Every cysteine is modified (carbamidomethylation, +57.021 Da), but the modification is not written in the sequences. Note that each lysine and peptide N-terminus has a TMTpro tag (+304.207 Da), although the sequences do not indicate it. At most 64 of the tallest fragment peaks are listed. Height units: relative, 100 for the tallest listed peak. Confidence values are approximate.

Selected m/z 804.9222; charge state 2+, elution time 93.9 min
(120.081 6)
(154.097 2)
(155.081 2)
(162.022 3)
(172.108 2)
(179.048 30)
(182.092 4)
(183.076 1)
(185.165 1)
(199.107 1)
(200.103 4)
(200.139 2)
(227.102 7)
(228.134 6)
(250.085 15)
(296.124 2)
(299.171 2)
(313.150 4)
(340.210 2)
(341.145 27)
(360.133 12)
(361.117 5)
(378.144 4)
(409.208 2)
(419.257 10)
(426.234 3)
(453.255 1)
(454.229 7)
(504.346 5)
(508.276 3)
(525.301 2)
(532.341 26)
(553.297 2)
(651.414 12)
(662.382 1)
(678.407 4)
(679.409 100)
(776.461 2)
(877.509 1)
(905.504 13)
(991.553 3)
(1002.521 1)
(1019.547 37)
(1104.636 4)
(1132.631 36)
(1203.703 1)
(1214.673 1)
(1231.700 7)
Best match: NLFPENLVQAC (confidence 99%)
Formula: C65[13C]7H114N16[15N]2O21S
Monoisotopic mass: 1607.8302 Da
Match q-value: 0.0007
Specificity: one end was not made by the enzyme
Residues whose order the peaks leave open: none
Ion assignments:
  120.08 imm F
  172.11 int QA-CO
  179.05 y1
  199.11 int PE-CO
  200.10 int QA
  200.14 int NL-CO
  227.10 int PE
  228.13 int NL
  250.09 y2
  299.17 int VQA
  341.15 int PEN
  360.13 y3-H2O
  361.12 y3-NH3
  378.14 y3
  419.26 b1
  454.23 int PENL
  504.35 a2
  532.34 b2
  553.30 int PENLV
  651.41 a3
  662.38 b3-NH3
  679.41 b3
  776.46 b4
  877.51 a5
  905.50 b5
  991.55 a6
  1002.52 b6-NH3
  1019.55 b6
  1104.64 a7
  1132.63 b7
  1203.70 a8
  1214.67 b8-NH3
  1231.70 b8

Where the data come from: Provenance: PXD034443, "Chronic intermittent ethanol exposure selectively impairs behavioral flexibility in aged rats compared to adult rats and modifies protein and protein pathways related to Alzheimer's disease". The sample was obtained from Rattus norvegicus. The sample: material: hippocampus; time: aged (70 weeks old at start); tmt mix: ethanol gavage and water gavage rats; fraction: 17. Digestion protease: trypsin. Measured on Q Exactive HF.